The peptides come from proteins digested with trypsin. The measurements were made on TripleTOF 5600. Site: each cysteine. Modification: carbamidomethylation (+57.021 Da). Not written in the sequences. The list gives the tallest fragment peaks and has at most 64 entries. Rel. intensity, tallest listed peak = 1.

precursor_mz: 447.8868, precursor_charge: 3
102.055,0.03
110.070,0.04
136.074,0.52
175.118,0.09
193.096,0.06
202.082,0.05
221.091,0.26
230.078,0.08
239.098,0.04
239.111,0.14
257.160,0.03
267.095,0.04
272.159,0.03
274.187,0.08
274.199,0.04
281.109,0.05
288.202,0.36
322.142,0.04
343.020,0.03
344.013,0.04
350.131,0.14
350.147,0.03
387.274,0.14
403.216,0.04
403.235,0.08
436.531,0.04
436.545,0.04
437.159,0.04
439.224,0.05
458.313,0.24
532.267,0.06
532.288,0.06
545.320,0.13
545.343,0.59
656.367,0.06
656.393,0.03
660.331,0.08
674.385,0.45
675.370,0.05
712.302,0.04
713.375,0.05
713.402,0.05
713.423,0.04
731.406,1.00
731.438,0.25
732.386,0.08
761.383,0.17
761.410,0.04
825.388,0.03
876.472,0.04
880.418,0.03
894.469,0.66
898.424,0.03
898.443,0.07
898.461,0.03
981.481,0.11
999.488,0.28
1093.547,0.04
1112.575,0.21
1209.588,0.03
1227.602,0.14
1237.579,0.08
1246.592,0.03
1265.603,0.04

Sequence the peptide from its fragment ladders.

The 3+ precursor at m/z 447.8868 corresponds to a neutral mass of 1340.639 Da.

y series, read from the C-terminus, beginning at water plus a proton (19.018):
y1 175.118: +156.100 = R
y2 288.202: +113.084 = L/I
y3 403.235: +115.033 = D
y4 532.267: +129.032 = E
y5 660.331: +128.064 = Q
y6 761.383: +101.052 = T
y7 898.443: +137.060 = H
y8 999.488: +101.045 = T
y9 1112.575: +113.087 = L/I
y10 1227.602: +115.027 = D
Step from the last y ion to MH+: 114.04 = N

Matched peptide: NDLTHTQEDLR. Calculated mass: 1340.632 Da. The ladders do not distinguish L from I.

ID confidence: 99%
Peak labels: imm. E at 102.06 | imm. H at 110.07 | y1 at 175.12 | a2 at 202.08 | b2 at 230.08 | y2 at 288.20 | y3 at 403.24 | y4 at 532.27 | y5 at 660.33 | y6 at 761.38 | y7-H2O at 880.42 | y7 at 898.44 | y8-H2O at 981.48 | y8 at 999.49 | y9 at 1112.58 | y10-H2O at 1209.59 | y10 at 1227.60